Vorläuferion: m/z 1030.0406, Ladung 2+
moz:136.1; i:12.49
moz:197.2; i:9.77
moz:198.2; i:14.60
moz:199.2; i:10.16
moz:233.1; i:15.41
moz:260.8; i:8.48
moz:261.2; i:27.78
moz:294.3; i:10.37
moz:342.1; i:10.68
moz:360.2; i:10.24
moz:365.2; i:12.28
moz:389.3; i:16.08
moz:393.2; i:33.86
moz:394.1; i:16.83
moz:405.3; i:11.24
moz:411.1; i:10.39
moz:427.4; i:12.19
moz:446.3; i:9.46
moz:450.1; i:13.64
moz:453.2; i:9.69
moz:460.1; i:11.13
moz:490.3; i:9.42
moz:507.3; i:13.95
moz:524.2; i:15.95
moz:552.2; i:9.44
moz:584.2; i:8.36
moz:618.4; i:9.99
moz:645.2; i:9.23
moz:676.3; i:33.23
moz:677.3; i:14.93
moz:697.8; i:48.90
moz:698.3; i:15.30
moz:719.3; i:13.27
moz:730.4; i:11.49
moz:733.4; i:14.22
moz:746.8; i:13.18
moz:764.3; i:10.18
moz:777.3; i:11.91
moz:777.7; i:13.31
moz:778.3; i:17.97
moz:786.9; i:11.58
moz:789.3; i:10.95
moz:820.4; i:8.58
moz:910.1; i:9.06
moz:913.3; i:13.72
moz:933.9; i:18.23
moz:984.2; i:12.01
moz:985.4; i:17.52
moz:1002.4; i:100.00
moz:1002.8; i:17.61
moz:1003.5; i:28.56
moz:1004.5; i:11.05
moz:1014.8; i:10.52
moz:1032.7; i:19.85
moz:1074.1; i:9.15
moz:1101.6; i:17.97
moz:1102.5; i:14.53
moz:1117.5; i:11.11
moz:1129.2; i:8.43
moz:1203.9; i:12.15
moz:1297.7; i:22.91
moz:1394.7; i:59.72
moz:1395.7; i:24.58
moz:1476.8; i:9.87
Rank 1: IFLYGAPPVVPQTPEDSTK (prob. 99%)
Elemental formula: C96H147N21O29 | Calculated monoisotopic mass: 2058.0674 Da | Precursor mass error: -0.3 ppm | Cleavages seen: 9 of 18 | Organism: Trichodesmium erythraeum | Neutral mass: 2058.067 Da
Fragment matches: 1002.4 -> y9 | 1394.7 -> y13 | 697.8 -> y13^2+ | 676.3 -> y6 | 261.2 -> b2 | 1395.7 -> y13 13C | 1297.7 -> y12 | 1101.6 -> y10 | 985.4 -> y9-17 | 233.1 -> a2 | 677.3 -> y6 13C | 1102.5 -> y10 13C | 733.4 -> y14^2+ | 450.1 -> y4 | 136.1 -> Imm-Y | 777.3 -> y7

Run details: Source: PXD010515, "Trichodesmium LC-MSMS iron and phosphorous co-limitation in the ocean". Taxon: Trichodesmium erythraeum IMS101. Sample conditions: strain: IMS101. Peptides were produced with trypsin as the protease. These spectra were measured on Orbitrap Fusion. Fragment m/z values are accurate only to about 0.5.